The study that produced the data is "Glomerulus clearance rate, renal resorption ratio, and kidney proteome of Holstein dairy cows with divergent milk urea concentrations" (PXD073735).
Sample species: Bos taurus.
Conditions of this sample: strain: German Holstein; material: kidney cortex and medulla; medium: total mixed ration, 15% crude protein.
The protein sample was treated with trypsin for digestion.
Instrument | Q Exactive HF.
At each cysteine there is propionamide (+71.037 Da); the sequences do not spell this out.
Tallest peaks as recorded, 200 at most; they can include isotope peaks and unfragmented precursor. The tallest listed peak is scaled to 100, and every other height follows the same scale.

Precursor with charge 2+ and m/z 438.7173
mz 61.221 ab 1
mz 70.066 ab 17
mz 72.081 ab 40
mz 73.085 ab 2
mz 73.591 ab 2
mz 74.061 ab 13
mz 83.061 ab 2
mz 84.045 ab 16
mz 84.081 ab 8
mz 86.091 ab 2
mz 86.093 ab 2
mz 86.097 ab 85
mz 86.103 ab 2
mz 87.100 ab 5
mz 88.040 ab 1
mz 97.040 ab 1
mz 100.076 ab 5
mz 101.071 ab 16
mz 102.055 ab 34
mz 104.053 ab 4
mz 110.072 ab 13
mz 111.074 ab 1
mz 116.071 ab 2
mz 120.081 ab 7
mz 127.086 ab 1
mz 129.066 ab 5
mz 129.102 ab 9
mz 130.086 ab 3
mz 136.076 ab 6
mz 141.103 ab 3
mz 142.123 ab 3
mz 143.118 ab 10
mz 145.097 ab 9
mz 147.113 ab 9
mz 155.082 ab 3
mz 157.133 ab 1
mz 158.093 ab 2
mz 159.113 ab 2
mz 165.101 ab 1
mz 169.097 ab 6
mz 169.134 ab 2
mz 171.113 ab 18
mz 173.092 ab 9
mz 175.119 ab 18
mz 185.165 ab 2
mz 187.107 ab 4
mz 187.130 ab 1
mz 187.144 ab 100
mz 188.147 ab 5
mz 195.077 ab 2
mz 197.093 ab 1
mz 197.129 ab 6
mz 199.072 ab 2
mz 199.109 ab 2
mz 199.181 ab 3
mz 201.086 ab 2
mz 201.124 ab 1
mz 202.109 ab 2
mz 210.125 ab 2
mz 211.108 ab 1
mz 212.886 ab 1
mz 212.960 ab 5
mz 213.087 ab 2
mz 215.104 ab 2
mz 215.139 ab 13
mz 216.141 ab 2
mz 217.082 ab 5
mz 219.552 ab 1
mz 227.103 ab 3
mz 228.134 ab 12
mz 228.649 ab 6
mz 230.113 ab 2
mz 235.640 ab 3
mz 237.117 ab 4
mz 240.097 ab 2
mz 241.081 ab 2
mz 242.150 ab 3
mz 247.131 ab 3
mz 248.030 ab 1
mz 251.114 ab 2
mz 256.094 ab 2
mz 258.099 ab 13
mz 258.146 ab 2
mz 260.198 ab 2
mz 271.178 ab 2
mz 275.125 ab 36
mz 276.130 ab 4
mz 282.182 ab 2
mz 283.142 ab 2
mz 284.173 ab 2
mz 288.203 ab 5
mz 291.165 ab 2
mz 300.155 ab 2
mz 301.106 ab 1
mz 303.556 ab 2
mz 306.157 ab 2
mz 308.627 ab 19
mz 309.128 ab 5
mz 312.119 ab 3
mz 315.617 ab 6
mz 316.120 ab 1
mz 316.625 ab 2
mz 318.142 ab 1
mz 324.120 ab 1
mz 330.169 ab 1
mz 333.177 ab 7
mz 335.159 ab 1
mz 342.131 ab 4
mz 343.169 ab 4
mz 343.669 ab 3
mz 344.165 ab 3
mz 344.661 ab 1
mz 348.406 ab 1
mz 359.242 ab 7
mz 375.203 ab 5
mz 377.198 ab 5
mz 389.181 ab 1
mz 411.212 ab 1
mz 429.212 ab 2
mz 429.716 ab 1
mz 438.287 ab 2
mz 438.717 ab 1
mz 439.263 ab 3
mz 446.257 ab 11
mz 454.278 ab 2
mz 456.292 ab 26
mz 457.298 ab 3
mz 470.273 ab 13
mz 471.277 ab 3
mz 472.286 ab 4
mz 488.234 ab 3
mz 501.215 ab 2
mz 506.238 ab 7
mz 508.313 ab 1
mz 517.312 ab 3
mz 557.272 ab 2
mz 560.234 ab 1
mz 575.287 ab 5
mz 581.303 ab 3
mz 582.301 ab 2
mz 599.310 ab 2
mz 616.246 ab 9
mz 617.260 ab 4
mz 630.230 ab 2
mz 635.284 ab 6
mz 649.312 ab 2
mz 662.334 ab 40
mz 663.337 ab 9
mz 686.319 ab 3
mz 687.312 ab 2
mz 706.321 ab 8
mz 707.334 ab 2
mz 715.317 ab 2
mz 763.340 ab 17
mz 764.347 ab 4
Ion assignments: {"84.045": "imm E-H2O", "86.097": "imm L/I", "87.100": "imm L/I iso1", "102.055": "imm E", "104.053": "imm M", "143.118": "a2", "158.093": "y1-NH3", "171.113": "b2", "175.119": "y1", "242.150": "b3", "306.157": "y2", "318.142": "y5²⁺", "344.661": "y6-H2O²⁺", "377.198": "y3", "438.717": "prec²⁺", "488.234": "y4-H2O", "506.238": "y4", "635.284": "y5", "706.321": "y6", "763.340": "y7", "764.347": "y7 iso1"}
Possible peptides:
- LGAEEAMR (confident)
Formula: C35H61N11O13S
Theoretical neutral mass: 875.4171 Da
Mass error: +3.4 ppm
From protein: Kynurenine formamidase (AFMID, E1BLL5)
Organism: Bos taurus
Measured neutral mass: 875.420 Da